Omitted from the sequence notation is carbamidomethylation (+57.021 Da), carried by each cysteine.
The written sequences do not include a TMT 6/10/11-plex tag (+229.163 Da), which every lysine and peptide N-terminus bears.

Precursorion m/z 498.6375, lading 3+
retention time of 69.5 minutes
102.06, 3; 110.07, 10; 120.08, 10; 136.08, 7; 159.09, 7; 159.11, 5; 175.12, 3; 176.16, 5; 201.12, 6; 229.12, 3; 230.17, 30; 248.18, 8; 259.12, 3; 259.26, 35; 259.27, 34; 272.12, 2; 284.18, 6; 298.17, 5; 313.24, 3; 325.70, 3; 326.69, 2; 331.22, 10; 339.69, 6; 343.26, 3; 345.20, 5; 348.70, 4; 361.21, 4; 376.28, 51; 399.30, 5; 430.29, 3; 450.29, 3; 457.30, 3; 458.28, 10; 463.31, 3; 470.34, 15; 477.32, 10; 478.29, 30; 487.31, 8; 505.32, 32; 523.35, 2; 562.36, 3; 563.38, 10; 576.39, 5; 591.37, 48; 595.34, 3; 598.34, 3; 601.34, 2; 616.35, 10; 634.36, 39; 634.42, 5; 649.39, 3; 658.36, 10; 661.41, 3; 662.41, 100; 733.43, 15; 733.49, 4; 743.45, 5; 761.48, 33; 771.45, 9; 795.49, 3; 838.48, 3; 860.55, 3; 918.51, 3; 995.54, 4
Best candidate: TFIAVVEEK (secure, 99%)
PTMs: only the fixed ones | Elemental formula: C64[13C]8H118N12[15N]2O19 | Explained intensity: 63% | Bond coverage: 8 of 8 | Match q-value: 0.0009 | Measured neutral mass: 1492.891 Da | Order taken from the database: none
Ion assignments:
m/z 662.41: b4
m/z 376.28: y1
m/z 591.37: b3
m/z 634.36: y3
m/z 761.48: b5
m/z 505.32: y2
m/z 478.29: b2
m/z 230.17: intact tag
m/z 733.43: y4
m/z 331.22: b1
m/z 120.08: immonium F
m/z 563.38: a3
m/z 616.35: y3-H2O
m/z 487.31: y2-H2O
m/z 201.12: int(VE-CO)
m/z 634.42: a4
m/z 733.49: a5
m/z 102.06: immonium E
m/z 450.29: a2
m/z 860.55: b6
m/z 229.12: int(VE)

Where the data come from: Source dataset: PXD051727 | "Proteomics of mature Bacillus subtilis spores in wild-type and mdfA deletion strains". The sample was prepared from Bacillus subtilis PY79. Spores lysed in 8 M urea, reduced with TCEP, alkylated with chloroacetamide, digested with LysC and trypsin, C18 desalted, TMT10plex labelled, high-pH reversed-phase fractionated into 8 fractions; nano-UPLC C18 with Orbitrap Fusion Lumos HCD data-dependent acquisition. Conditions of this sample: strain: PY79; material: mature spores; extract: high pH reversed-phase peptide fraction; fraction: 4. Peptides were produced with trypsin as the protease.